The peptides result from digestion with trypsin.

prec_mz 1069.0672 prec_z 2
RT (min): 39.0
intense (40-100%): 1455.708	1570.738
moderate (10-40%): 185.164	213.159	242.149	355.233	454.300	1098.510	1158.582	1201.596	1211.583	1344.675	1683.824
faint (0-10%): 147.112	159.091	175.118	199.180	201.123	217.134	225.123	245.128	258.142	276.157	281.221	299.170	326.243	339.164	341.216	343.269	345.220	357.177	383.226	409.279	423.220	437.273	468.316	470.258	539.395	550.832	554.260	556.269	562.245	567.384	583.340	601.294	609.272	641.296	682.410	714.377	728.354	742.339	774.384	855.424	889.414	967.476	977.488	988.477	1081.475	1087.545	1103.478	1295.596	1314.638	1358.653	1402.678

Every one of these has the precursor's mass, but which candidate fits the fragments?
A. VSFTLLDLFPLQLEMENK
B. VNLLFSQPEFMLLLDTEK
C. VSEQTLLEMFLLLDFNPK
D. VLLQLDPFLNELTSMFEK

Option D: VLLQLDPFLNELTSMFEK. b and y ions matched: 1 for A, 2 for B, 1 for C and 19 for D.

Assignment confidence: very strong
Assignments: y12 = 1455.708, y13 = 1570.738, y14 = 1683.824, b2 = 213.159, int. LQ = 242.149, y9 = 1098.510, a2 = 185.164, b4 = 454.300, y10 = 1211.583, int. LLQ = 355.233, b3 = 326.243, y6 = 742.339, int. QLD = 357.177, b6 = 682.410, int. LQLD = 470.258, y5 = 641.296, y7 = 855.424, b5 = 567.384, y3 = 423.220, y12(2+) = 728.354, int. LLQL = 468.316, int. PFLNE = 601.294, y4 = 554.260, int. PFLNEL = 714.377, int. PF-CO = 217.134, b4-NH3 = 437.273, y9-NH3 = 1081.475, int. PF = 245.128, y11 = 1358.653, y1 = 147.112, y2-H2O = 258.142, y2 = 276.157